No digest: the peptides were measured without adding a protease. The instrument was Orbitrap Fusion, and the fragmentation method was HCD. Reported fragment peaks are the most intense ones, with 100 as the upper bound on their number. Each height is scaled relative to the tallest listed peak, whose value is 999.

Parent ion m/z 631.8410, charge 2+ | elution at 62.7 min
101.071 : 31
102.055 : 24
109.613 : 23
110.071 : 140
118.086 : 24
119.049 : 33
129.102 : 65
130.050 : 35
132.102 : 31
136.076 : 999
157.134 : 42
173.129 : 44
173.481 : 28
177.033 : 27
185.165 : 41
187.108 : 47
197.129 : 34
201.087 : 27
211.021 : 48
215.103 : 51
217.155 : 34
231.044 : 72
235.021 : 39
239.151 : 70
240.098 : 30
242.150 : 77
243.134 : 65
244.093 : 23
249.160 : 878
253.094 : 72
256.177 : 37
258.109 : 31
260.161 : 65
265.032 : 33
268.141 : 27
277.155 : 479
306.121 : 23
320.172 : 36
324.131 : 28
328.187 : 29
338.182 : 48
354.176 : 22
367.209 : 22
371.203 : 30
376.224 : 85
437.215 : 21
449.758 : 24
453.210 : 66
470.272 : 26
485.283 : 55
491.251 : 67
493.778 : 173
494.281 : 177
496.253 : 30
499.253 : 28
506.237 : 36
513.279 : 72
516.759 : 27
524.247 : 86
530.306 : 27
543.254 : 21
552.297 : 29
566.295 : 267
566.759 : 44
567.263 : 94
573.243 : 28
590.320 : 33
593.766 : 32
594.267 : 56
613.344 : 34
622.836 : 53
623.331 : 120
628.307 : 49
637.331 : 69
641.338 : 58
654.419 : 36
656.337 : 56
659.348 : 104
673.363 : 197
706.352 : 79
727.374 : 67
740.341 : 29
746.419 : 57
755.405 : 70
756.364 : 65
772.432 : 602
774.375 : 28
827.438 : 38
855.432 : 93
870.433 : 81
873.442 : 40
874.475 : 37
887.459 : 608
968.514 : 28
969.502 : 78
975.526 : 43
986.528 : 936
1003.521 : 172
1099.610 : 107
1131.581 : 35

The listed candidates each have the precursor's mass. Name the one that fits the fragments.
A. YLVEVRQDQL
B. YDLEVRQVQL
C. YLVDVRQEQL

Answer: C
b and y ions matched in the spectrum: 11 for A, 6 for B and 16 for C.

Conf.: confident, 99%
Peaks accounted for: 132.102 (y(1)+), 260.161 (y(2)+), 673.363 (y(5)+), 772.432 (y(6)+), 887.459 (y(7)+), 986.528 (y(8)+), 1099.610 (y(9)+), 277.155 (b(2)+), 376.224 (b(3)+), 491.251 (b(4)+), 590.320 (b(5)+), 746.419 (b(6)+), 874.475 (b(7)+), 1003.521 (b(8)+), 1131.581 (b(9)+), 566.295 (b(9)++), 242.150 (y(2)-H2O+), 243.134 (y(2)-NH3+), 499.253 (y(4)-H2O+), 656.337 (y(5)-NH3+), 755.405 (y(6)-NH3+), 870.433 (y(7)-NH3+), 968.514 (y(8)-H2O+), 969.502 (y(8)-NH3+), 249.160 (a(2)+), 975.526 (a(8)+), 622.836 (p-H2O++), 623.331 (p-NH3++), 187.108 (internal-VD-CO), 215.103 (internal-VD), 240.098 (internal-QE-H2O), 256.177 (internal-VR), 258.109 (internal-QE), 328.187 (internal-LVD), 371.203 (internal-DVR), 470.272 (internal-VDVR), 513.279 (internal-VRQE), 101.071 (immonium Q), 102.055 (immonium E), 136.076 (immonium Y)